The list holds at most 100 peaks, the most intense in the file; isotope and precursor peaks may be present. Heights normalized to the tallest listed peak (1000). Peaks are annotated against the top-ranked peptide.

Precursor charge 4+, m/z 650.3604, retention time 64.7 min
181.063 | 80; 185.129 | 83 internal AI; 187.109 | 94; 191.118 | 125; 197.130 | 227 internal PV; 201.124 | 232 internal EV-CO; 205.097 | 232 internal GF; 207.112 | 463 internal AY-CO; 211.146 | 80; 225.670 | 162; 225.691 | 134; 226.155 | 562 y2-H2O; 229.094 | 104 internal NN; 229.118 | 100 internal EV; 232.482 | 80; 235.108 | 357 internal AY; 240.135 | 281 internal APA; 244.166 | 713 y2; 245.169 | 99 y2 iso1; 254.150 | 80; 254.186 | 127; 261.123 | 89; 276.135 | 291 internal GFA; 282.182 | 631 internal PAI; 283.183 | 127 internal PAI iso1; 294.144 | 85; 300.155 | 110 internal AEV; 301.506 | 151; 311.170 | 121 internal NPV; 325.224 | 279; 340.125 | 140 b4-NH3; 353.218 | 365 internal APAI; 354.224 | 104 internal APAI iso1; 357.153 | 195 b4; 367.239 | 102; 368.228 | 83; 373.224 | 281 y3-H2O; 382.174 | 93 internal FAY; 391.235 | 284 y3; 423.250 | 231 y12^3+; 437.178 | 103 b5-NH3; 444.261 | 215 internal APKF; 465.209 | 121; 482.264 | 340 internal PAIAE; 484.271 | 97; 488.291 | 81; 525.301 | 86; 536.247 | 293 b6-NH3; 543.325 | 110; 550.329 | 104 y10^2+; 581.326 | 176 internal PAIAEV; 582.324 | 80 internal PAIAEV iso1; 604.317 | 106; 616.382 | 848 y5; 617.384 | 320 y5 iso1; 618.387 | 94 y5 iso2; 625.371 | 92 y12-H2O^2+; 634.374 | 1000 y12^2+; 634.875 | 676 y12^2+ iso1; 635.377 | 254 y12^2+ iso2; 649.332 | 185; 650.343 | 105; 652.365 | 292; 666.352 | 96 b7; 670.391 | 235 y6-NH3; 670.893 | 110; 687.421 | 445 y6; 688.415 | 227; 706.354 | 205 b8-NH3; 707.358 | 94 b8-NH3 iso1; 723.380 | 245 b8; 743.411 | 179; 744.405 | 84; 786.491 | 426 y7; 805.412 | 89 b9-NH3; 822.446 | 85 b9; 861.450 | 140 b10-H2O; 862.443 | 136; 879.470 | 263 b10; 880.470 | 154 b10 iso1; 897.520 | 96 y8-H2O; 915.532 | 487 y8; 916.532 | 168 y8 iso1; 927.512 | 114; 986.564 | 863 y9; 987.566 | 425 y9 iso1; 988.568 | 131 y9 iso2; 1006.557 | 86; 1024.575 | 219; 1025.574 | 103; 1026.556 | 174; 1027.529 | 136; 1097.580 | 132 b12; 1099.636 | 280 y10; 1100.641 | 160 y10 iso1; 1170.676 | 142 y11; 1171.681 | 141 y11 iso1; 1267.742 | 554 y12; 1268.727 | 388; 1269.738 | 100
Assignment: AGNNPVIGVGFAYAPAIAEVAPKFPK
Match confidence: firm
Modifications: none; Elemental formula: C123H188N30O32; Calculated mass: 2597.4006 Da; Share of listed intensity explained: 77%; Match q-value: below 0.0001; Protein's organism: Streptomyces peucetius; Observed mass: 2597.412 Da; Order taken from the database: A1-N4, P5-I7, F11-A12, Y13-A14, P22-K23, P25-K26

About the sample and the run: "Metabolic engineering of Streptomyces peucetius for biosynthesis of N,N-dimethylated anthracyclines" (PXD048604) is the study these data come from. The sample comes from Streptomyces peucetius subsp. caesius. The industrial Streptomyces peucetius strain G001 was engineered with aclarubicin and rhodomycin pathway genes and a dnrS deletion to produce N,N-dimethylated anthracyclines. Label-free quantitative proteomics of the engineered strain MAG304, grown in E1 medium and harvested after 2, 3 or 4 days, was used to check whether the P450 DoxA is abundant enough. The protease here was trypsin. Peptides were fragmented with HCD and the spectra were recorded on Q Exactive HF.